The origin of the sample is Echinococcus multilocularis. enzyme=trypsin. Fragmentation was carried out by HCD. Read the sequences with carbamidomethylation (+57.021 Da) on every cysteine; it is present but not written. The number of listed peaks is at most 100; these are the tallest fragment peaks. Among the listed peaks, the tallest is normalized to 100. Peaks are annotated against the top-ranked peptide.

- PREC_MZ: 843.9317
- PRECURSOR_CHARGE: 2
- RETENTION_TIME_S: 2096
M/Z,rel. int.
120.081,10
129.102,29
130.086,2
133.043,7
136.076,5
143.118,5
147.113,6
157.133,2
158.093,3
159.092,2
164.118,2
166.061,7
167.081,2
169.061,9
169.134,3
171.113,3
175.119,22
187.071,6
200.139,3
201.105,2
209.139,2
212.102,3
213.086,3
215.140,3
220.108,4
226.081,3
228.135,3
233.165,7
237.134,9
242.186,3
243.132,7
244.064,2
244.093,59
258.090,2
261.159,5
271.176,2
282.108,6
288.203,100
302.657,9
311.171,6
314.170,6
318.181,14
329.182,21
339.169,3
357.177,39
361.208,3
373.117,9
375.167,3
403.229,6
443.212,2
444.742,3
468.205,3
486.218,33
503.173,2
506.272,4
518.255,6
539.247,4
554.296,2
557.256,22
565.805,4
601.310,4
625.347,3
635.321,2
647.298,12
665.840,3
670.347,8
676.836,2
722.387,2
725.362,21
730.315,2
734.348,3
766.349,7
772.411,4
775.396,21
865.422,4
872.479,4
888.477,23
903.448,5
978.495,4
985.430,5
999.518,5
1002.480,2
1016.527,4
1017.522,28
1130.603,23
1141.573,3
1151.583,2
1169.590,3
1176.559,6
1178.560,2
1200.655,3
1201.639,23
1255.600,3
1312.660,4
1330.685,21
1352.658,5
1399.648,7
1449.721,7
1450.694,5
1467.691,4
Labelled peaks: [(288.20, "y2"), (244.09, "b3"), (357.18, "b4"), (486.22, "b5"), (1017.52, "y8"), (888.48, "y7"), (1201.64, "y10"), (1130.60, "y9"), (557.26, "b6"), (175.12, "y1"), (329.18, "a4"), (775.40, "y6"), (1330.69, "y11"), (647.30, "y5"), (169.06, "b2-18"), (1399.65, "b13"), (243.13, "internal IE"), (518.26, "y4"), (314.17, "internal IEA"), (187.07, "b2"), (403.23, "y3"), (143.12, "internal GI-28"), (999.52, "y8-18"), (539.25, "b6-18"), (565.81, "y9^2"), (158.09, "y1-17"), (228.14, "internal GGI"), (468.21, "b5-18"), (339.17, "b4-18"), (171.11, "internal GI"), (242.19, "internal LK"), (226.08, "b3-18"), (665.84, "y11^2"), (444.74, "y7^2"), (215.14, "internal IE-28"), (271.18, "y2-17"), (722.39, "y12^2"), (1151.58, "b11-18"), (443.21, "internal EALE")]
Peptide candidates:
#1 (ac)-SGGIEALELKEDDIR [near certain]
Elemental formula: C71H119N19O28 | Precursor error: +1.0 ppm | Intensity explained: 64% | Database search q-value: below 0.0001 | Species: Echinococcus multilocularis | Precursor neutral mass: 1685.849 Da | Residues whose order the peaks leave open: S1-G2
Further peaks fit a co-eluting peptide: DPCITNIGLQNVDVK/2 at m/z 843.43, with y1 147.11, b2 213.09, y3 361.21, b3 373.12, y8 872.48, y11 1200.66